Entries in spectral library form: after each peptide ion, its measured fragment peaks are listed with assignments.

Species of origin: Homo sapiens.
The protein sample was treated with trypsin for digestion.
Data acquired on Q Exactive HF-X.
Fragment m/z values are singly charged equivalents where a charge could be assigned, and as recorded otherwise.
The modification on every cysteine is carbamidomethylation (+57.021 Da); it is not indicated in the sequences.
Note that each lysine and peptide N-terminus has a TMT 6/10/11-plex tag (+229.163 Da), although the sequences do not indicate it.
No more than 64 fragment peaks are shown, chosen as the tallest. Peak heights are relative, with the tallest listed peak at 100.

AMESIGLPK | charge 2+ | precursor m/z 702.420
101.071 (5.17); 102.055 (3.49) immonium E; 110.071 (21.64); 120.081 (8.36); 136.076 (6.06); 158.092 (3.45); 159.092 (12.66); 173.150 (3.71);
175.119 (18.09); 175.156 (4.92); 176.160 (6.62); 188.160 (8.55); 212.103 (3.52); 229.167 (2.89); 230.077 (3.61); 230.170 (100.00) intact tag;
248.181 (36.47); 273.212 (7.46) a1+; 301.207 (14.90) b1+; 301.244 (13.66); 316.200 (6.39); 327.130 (3.05); 329.239 (19.45); 344.172 (3.60);
376.276 (29.05) y1+; 416.271 (4.42); 432.248 (6.48) b2+; 433.297 (11.96); 442.157 (2.96); 447.313 (6.57); 466.298 (17.04); 473.329 (75.15) y2+;
487.308 (9.52); 489.359 (3.13); 533.296 (3.78) a3+; 534.345 (10.83); 561.291 (11.93) b3+; 576.289 (6.88); 579.381 (5.79); 586.412 (3.14) y3+;
600.393 (13.22); 605.280 (3.11); 643.435 (12.89) y4+; 648.323 (13.84) b4+; 699.461 (7.30); 733.413 (4.65) a5+; 756.518 (2.95) y5+; 761.407 (6.38) b5+;
818.429 (24.88) b6+; 828.504 (5.68); 843.552 (5.14) y6+; 903.518 (6.24) a7+; 931.513 (17.11) b7+; 956.565 (2.99); 988.520 (2.99); 1075.554 (13.66);
1245.666 (4.53); 1246.655 (13.15); 1247.681 (8.49); 1248.664 (14.21); 1339.789 (4.33); 1403.780 (17.27); 1403.836 (41.82) precursor+; 1947.101 (4.96)
Certainty: confident, 99%